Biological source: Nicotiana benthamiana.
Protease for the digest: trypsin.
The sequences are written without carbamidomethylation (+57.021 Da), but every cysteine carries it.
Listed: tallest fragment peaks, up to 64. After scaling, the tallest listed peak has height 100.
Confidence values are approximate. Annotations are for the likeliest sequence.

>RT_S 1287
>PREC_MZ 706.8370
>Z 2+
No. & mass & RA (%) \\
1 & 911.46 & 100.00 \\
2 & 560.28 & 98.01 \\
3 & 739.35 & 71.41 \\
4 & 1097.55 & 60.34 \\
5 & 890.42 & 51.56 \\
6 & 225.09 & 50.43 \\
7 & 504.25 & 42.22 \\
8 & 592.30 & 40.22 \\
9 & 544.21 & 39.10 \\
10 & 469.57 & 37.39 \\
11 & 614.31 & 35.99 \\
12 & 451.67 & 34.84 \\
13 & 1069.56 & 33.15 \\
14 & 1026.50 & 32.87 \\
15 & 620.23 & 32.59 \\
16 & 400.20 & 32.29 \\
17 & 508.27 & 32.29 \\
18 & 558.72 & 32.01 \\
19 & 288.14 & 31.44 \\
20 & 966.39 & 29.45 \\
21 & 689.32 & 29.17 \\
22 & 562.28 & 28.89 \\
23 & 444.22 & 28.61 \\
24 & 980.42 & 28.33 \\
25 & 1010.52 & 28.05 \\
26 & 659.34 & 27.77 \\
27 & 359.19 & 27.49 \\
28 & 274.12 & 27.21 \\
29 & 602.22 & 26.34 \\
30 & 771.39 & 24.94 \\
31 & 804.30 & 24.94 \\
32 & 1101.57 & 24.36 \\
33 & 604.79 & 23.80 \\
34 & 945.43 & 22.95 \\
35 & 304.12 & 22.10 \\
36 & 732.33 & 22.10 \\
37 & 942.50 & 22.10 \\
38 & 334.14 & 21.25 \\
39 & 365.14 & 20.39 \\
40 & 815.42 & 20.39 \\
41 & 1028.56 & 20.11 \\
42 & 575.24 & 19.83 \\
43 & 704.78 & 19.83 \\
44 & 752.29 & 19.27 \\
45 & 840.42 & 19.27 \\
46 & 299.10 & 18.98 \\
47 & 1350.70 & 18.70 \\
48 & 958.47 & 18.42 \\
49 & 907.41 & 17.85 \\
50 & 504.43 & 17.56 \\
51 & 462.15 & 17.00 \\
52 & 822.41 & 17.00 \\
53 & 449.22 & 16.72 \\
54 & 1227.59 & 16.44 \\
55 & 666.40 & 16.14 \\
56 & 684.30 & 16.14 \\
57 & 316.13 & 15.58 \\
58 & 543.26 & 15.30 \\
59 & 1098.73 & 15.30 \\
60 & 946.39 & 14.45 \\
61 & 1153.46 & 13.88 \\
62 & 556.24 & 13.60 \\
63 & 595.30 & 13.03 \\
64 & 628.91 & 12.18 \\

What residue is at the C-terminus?
Lysine, K.

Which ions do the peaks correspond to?
* 592.30 = y(6)
* 739.35 = y(7) +F
* 840.42 = y(8) +T
* 911.46 = y(9) +A
* 1010.52 = y(10) +V
* 1097.55 = y(11) +S
* 316.13 = b(2) +WE
* 288.14 = y(6)-NH3++
* 822.41 = y(8)-H2O
* 604.79 = y(12)-H2O++
* 890.42 = b(8)-H2O

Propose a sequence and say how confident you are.
WESVATFSSPSSK
Conf.: 99%

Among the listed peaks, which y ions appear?
y6, y7, y8, y9, y10 and y11.

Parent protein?
Tripeptidyl-peptidase 2 (LOC104243251, A0A1U7Y430, Nicotiana sylvestris), residues 792 to 804 (not unique: other genes encoding it, 2).

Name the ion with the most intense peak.
The ion y(9) gives the peak at m/z 911.46; it corresponds to the last 9 residues (ATFSSPSSK), charge 1+.